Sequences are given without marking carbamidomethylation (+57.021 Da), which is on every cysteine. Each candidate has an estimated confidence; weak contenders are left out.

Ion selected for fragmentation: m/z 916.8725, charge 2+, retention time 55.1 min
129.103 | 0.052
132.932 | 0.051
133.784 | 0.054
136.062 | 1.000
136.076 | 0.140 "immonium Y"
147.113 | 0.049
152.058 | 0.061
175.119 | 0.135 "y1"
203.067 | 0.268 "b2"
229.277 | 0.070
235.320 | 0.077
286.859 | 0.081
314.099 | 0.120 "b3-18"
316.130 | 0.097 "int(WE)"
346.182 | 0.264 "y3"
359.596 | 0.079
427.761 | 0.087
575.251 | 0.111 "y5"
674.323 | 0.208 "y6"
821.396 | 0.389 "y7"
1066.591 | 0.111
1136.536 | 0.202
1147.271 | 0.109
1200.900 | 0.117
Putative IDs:
1. SDESYDWEFVNDNGR: fairly high, 90%
PTMs: none
Elemental formula: C78H105N21O31
Calculated mass: 1831.7285 Da
Precursor mass error: +1.0 ppm
Intensity explained: 44%
Cleavages seen: 6 of 14
Neutral mass: 1831.730 Da

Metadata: The sample: organism: Bacillus sp. Protease used: trypsin.